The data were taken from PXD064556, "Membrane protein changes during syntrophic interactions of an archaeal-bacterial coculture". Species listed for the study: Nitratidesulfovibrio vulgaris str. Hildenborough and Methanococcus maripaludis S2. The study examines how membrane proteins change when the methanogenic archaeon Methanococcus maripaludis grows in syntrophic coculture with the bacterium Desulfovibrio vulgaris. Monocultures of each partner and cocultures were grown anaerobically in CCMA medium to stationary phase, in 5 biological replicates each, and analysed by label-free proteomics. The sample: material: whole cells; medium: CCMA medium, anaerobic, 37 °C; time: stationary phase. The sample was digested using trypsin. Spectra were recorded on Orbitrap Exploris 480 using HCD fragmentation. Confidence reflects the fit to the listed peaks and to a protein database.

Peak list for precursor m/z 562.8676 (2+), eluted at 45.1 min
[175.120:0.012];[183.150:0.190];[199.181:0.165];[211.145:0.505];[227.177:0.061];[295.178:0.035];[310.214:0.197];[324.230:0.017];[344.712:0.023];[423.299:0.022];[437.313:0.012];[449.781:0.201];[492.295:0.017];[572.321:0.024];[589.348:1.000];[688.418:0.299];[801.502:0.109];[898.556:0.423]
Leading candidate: LLPLVPLFGR (prob. 99%)
PTMs: none
Calculated monoisotopic mass: 1123.7118 Da
Error: +7.9 ppm
Intensity explained: 100%
Bonds covered: 6 of 9
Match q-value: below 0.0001
Source protein: Peptidase, M16 family (DVU_0941, Q72DI8)
Protein positions: 563-572
Protein's organism: Nitratidesulfovibrio vulgaris
Residues the ladder does not order: L7-G9
Peak labels: 175.120 y1; 492.295 y4; 589.348 y5; 295.178 y5(2+); 688.418 y6; 344.712 y6(2+); 801.502 y7; 898.556 y8; 449.781 y8(2+); 227.177 b2; 324.230 b3; 437.313 b4; 572.321 y5-NH3; 199.181 a2; 183.150 int. LP-CO; 211.145 int. LP; 310.214 int. PLV; 423.299 int. LPLV